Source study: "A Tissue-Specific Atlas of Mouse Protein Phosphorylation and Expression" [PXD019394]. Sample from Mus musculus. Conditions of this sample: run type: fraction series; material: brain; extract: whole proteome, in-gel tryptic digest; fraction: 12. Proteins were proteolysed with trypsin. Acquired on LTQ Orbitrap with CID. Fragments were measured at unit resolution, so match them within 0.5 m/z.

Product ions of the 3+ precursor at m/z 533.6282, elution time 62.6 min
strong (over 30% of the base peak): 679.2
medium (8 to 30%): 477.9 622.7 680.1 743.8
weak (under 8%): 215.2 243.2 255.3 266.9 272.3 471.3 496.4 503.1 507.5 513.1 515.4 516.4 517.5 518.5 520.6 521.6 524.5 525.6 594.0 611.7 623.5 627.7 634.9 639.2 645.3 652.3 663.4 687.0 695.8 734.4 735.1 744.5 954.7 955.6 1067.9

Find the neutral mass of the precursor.
1597.863 Da [(m/z − 1.00728) × 3].

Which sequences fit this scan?
IEIGLHYQIPYPR
P(correct): 99%
Close rivals: none in contention

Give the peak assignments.
a2 215.2
b2 243.2
y4²⁺ 266.9
y2 272.3
b8²⁺ 477.9
y4-NH3 515.4
y4-NH3 M+1 516.4
y9²⁺ 594.0
y10²⁺ 622.7
b6 663.4
y11²⁺ 679.2
y12²⁺ 743.8
b8 954.7
b8 M+1 955.6
b9 1067.9